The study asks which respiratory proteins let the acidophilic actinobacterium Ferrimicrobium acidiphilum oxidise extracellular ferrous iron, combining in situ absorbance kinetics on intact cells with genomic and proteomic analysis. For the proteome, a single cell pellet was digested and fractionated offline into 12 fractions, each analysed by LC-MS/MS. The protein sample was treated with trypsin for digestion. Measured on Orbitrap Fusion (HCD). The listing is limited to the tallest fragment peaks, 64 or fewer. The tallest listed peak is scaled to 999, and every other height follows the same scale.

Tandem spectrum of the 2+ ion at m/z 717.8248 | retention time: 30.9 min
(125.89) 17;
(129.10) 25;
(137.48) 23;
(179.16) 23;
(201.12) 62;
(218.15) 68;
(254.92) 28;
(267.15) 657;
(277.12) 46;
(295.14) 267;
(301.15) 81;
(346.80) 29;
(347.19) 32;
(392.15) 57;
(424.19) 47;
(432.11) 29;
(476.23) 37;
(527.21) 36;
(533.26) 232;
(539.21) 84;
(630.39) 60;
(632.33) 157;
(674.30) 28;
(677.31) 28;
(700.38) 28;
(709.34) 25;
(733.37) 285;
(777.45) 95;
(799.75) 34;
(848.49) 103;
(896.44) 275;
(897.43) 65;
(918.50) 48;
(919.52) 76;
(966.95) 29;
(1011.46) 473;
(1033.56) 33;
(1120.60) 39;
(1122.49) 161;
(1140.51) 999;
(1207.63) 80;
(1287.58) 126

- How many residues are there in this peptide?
  Residues: 12.

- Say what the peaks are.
  218.15 (y2), 347.19 (y3), 476.23 (y4), 533.26 (y5), 632.33 (y6), 733.37 (y7), 896.44 (y8), 1011.46 (y9), 1140.51 (y10), 1287.58 (y11), 295.14 (b2), 424.19 (b3), 539.21 (b4), 129.10 (y1-H2O), 201.12 (y2-NH3), 1122.49 (y10-H2O), 267.15 (a2), 277.12 (int. FE), 392.15 (int. FED)

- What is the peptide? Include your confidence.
  FFEDYTVGEEAK (prob. 99%)

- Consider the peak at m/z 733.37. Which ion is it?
  At m/z 733.37: y7, corresponding to the last 7 residues (TVGEEAK), charge 1+.

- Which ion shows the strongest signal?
  What appears at m/z 1140.51 is y10, namely the last 10 residues (EDYTVGEEAK), charge 1+.